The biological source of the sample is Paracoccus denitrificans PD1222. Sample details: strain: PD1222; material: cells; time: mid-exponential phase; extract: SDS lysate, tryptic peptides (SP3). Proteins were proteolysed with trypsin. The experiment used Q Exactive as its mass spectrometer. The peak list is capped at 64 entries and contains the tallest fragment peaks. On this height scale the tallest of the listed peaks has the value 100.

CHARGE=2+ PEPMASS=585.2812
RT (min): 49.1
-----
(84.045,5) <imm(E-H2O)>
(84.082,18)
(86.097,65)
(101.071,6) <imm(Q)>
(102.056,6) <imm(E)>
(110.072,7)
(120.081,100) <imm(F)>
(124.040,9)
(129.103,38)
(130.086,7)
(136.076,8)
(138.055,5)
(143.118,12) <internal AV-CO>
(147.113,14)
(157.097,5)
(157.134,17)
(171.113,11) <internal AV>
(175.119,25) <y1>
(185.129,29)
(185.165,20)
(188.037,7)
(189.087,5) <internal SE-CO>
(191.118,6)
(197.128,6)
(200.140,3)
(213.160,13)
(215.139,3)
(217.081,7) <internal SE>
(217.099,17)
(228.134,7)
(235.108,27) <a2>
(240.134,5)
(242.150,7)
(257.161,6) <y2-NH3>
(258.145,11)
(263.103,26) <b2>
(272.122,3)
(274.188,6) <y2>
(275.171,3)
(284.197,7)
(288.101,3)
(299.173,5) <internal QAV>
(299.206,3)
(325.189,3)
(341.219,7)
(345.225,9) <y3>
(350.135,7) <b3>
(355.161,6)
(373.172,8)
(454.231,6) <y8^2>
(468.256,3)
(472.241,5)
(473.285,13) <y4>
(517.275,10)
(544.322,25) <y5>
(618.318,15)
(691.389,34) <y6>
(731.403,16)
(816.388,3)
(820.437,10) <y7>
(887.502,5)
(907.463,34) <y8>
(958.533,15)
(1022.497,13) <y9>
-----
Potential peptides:
1. FDSEFAQAVR: 99%
Precursor error: -2.9 ppm
Matched intensity: 48%
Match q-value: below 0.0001
Protein match: Alcohol dehydrogenase, zinc-binding domain protein (Pden_5063, A1BC79)
Taxon: Paracoccus denitrificans
Measured neutral mass: 1168.548 Da
Probably mixed in: LVAGVLTPSTGR (2+, m/z 585.85): b2 213.160, b3 284.197, b4 341.219, y5 517.275, y6 618.318, y7 731.403, y10 958.533